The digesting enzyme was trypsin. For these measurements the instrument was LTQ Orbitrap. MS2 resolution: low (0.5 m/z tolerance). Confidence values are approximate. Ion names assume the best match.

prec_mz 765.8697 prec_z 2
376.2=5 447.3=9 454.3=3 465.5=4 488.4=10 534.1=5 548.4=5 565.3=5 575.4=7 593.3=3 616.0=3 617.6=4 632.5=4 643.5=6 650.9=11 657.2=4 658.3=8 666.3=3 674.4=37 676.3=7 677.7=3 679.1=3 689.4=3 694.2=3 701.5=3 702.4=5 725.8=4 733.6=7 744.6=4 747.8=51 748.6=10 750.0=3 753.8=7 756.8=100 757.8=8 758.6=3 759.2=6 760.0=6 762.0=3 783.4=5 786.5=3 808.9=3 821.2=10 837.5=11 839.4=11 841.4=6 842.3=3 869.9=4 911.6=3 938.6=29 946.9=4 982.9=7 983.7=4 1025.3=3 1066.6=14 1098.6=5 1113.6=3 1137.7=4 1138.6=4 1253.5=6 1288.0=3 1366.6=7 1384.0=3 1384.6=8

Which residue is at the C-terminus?
It is lysine (K).

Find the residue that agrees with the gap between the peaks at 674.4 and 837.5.
The gap is 163.1, which matches tyrosine (Y), residue mass 163.1.

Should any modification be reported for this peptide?
No, none.

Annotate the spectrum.
376.2 b3-H2O | 447.3 b4-H2O | 488.4 y4 | 565.3 a5 | 575.4 b5-H2O | 593.3 b5 | 650.9 y11^2+ | 674.4 y6 | 676.3 b6-H2O | 701.5 y12^2+ | 756.8 parent-H2O^2+ | 837.5 y7 | 839.4 b7-H2O | 938.6 y8 | 1066.6 y9 | 1137.7 y10 | 1253.5 b11-H2O | 1366.6 b12-H2O | 1384.6 b12

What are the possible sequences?
ETYAQTYGEDLLK, near certain

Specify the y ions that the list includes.
y4, y6, y7, y8, y9, y10, y11 and y12.

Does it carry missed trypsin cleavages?
Zero missed sites.